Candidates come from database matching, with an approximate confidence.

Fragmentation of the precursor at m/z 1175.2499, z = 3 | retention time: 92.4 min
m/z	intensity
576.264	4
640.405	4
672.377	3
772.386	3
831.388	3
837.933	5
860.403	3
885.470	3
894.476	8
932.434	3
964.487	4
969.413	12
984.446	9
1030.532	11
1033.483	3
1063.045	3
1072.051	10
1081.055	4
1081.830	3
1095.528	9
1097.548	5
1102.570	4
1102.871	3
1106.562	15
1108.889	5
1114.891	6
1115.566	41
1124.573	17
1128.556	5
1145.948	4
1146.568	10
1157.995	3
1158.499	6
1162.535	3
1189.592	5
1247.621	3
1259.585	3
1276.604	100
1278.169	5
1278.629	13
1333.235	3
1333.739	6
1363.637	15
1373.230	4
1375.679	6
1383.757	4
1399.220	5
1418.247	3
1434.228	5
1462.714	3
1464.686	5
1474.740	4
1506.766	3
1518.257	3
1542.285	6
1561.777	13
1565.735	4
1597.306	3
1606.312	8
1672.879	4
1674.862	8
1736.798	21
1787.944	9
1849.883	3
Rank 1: SQSVSSPSATTLTQSVLLGNTTSPPLNQSQAQMY
Match confidence: 90%
Close rivals: none
Error: +3.7 ppm | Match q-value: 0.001 | Species: Mus musculus | Cleavage: one end was not made by the enzyme | Order not fixed by the main ion series: S1-S6, P7-A9, G19-N20, P24-L26, N27-Y34
Fragment assignments:
| m/z | ion |
|---|---|
| 576.264 | b6 |
| 831.388 | b9 |
| 932.434 | b10 |
| 969.413 | y8 |
| 1033.483 | b11 |
| 1128.556 | b12-H2O |
| 1146.568 | b12 |
| 1162.535 | y10-NH3 |
| 1247.621 | b13 |
| 1259.585 | y11-NH3 |
| 1276.604 | y11 |
| 1363.637 | y12 |
| 1375.679 | b14 |
| 1462.714 | b15 |
| 1464.686 | y13 |
| 1561.777 | b16 |
| 1565.735 | y14 |
| 1674.862 | b17 |
| 1736.798 | y16 |
| 1787.944 | b18 |
| 1849.883 | y17 |

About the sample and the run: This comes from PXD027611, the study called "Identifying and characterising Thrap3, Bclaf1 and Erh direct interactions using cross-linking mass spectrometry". Source organism: Mus musculus. Conditions of this sample: strain: mouse embryonic stem cells; material: nuclear extract; treatment: DSSO cross-linking; extract: anti-ARID1A immunoprecipitation, high-pH reversed-phase fractionated. The sample was digested using trypsin. These are CID spectra acquired on Orbitrap Fusion Lumos.